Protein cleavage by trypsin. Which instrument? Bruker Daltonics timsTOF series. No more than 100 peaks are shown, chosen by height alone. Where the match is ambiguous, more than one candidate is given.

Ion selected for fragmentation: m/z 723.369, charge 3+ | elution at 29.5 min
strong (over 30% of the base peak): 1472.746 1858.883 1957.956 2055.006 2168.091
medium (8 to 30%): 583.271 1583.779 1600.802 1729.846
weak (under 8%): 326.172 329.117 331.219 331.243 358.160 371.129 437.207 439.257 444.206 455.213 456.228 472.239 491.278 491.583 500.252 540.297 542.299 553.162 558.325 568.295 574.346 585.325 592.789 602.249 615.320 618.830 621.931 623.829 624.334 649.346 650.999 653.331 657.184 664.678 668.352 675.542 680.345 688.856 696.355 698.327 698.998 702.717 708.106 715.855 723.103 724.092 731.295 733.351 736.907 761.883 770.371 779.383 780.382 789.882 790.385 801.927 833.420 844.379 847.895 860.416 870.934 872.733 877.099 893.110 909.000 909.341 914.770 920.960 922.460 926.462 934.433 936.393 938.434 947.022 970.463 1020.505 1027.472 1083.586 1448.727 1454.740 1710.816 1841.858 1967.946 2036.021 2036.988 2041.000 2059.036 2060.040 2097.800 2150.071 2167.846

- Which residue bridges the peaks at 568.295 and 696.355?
  The gap equals 128.060 and corresponds to glutamine (Q), which has a residue mass of 128.059.

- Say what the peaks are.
  326.17 (internal PVE); 331.22 (y2); 358.16 (internal VEE); 439.26 (b4); 455.21 (internal PVEE); 540.30 (a5); 542.30 (y9^2); 568.30 (b5); 583.27 (internal PVEEQ); 615.32 (y10-NH3^2); 623.83 (y10^2); 624.33 (internal PGNLEL); 696.36 (b6); 1083.59 (y9); 1454.74 (y12-H2O); 1472.75 (y12); 1583.78 (y13-NH3); 1600.80 (y13); 1729.85 (y14); 1841.86 (y15-NH3); 1858.88 (y15); 1957.96 (y16); 2036.99 (y17-H2O); 2055.01 (y17); 2168.09 (prec)

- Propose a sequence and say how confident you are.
  1) IPVEEQPEYPGNLELERR (confident)